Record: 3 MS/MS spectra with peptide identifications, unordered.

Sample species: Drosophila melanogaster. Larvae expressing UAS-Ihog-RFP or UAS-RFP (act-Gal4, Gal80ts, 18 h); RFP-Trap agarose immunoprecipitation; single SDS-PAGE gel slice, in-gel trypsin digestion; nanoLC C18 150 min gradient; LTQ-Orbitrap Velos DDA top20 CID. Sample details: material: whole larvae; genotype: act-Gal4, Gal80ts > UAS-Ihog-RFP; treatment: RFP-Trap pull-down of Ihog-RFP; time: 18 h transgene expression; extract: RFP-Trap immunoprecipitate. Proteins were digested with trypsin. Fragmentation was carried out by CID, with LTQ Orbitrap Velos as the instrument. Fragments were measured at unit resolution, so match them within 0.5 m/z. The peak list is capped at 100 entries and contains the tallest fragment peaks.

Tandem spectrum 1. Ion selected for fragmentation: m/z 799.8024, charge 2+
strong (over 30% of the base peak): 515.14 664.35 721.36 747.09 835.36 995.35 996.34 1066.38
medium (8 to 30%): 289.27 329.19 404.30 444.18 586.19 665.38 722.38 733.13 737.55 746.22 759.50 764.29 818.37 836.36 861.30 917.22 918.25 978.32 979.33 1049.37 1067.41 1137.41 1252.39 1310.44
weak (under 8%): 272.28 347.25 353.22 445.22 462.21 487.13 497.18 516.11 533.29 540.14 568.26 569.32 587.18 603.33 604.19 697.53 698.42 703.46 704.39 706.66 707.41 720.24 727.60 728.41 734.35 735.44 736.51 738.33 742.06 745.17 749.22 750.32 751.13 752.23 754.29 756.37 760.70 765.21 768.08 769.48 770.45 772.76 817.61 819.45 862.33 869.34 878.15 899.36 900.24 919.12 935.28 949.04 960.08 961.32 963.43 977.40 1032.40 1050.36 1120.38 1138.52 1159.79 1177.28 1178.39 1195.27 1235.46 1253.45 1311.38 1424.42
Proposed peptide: EGC(cam)DAAC(cam)NGPYDNR - near certain, 99%
Marked peaks: [(289.27, "y2"), (404.30, "y3"), (664.35, "y5"), (721.36, "y6"), (835.36, "y7"), (995.35, "y8"), (1066.38, "y9"), (1137.41, "y10"), (1252.39, "y11"), (347.25, "b3"), (462.21, "b4"), (533.29, "b5"), (604.19, "b6"), (764.29, "b7"), (935.28, "b9"), (1032.40, "b10"), (1310.44, "b12"), (1424.42, "b13"), (704.39, "y6-NH3"), (818.37, "y7-NH3"), (977.40, "y8-H2O"), (978.32, "y8-NH3"), (1049.37, "y9-NH3"), (1235.46, "y11-NH3"), (329.19, "b3-H2O"), (444.18, "b4-H2O"), (515.14, "b5-H2O"), (586.19, "b6-H2O"), (746.22, "b7-H2O"), (861.30, "b8-NH3"), (917.22, "b9-H2O"), (1178.39, "b11-NH3"), (445.22, "b4-H2O 13C"), (516.11, "b5-H2O 13C"), (587.18, "b6-H2O 13C"), (665.38, "y5 13C"), (722.38, "y6 13C"), (765.21, "b7 13C"), (819.45, "y7-NH3 13C"), (836.36, "y7 13C"), (862.33, "b8-NH3 13C"), (918.25, "b9-H2O 13C"), (979.33, "y8-NH3 13C"), (996.34, "y8 13C"), (1050.36, "y9-NH3 13C"), (1067.41, "y9 13C"), (1138.52, "y10 13C"), (1253.45, "y11 13C"), (1311.38, "b12 13C")]

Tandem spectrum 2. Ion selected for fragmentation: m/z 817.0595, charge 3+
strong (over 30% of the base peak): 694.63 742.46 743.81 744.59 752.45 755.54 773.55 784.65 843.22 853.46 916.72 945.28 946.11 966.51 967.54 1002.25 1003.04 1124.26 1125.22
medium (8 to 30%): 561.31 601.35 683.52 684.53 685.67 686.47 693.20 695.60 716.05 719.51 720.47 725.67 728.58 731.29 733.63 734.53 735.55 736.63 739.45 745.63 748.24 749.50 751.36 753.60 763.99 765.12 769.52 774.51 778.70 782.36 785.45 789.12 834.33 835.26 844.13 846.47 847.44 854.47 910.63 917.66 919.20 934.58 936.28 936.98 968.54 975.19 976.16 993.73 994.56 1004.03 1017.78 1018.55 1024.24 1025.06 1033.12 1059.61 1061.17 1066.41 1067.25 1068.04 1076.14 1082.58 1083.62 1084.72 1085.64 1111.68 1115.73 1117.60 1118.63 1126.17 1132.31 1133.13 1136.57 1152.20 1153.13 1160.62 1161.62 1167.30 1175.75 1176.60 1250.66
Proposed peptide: SDDENGFVVVHNGIITNYNDVK - near certain, 99%
Marked peaks: [(752.45, "y6"), (853.46, "y7"), (966.51, "y8"), (1136.57, "y10"), (1250.66, "y11"), (694.63, "y12 2+"), (743.81, "y13 2+"), (843.22, "y15 2+"), (916.72, "y16 2+"), (945.28, "y17 2+"), (1002.25, "y18 2+"), (1124.26, "y20 2+"), (561.31, "b5"), (742.46, "b14 2+"), (1152.20, "b21 2+"), (753.60, "y6 13C"), (854.47, "y7 13C"), (967.54, "y8 13C")]

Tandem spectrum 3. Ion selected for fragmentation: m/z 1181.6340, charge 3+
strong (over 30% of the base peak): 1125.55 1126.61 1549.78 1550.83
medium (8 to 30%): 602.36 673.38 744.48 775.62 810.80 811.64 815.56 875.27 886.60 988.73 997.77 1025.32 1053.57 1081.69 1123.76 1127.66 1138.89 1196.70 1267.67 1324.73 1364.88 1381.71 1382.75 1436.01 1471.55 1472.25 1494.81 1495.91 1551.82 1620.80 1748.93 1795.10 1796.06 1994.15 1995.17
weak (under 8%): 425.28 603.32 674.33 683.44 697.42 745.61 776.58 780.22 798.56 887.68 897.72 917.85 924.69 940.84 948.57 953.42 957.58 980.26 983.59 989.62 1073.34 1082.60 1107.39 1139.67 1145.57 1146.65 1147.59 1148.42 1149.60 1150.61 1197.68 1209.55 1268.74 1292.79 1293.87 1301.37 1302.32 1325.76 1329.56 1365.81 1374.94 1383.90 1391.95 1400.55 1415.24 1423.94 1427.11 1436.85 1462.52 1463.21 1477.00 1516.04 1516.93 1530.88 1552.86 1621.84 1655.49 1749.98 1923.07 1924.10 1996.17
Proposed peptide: ALEGINVKDLITNIGSGVGAAPAGGAAPAAAAAAPAAESK - near certain, 99%
Marked peaks: [(602.36, "y6"), (673.38, "y7"), (744.48, "y8"), (815.56, "y9"), (957.58, "y11"), (1125.55, "y13"), (1196.70, "y14"), (1324.73, "y16"), (1549.78, "y19"), (775.62, "y19 2+"), (1620.80, "y20"), (810.80, "y20 2+"), (1748.93, "y22"), (875.27, "y22 2+"), (924.69, "y23 2+"), (1025.32, "y26 2+"), (1423.94, "y33 2+"), (697.42, "b7"), (1053.57, "b10"), (1494.81, "b14"), (1795.10, "b18"), (1923.07, "b20"), (1994.15, "b21"), (997.77, "b21 2+"), (1209.55, "b27 2+"), (1364.88, "b31 2+"), (1436.01, "b33 2+"), (1471.55, "b34 2+"), (1655.49, "b38 2+"), (1149.60, "b11-NH3"), (988.73, "b21-H2O 2+"), (1081.69, "y27 2+ or b23 2+"), (1138.89, "b25 2+ or y28 2+"), (1267.67, "y15 or b12"), (1381.71, "y17 or b13"), (603.32, "y6 13C"), (674.33, "y7 13C"), (745.61, "y8 13C"), (1126.61, "y13 13C"), (1150.61, "b11-NH3 13C"), (1197.68, "y14 13C"), (1325.76, "y16 13C"), (1495.91, "b14 13C"), (1550.83, "y19 13C"), (1749.98, "y22 13C"), (1796.06, "b18 13C"), (1924.10, "b20 13C"), (1995.17, "b21 13C")]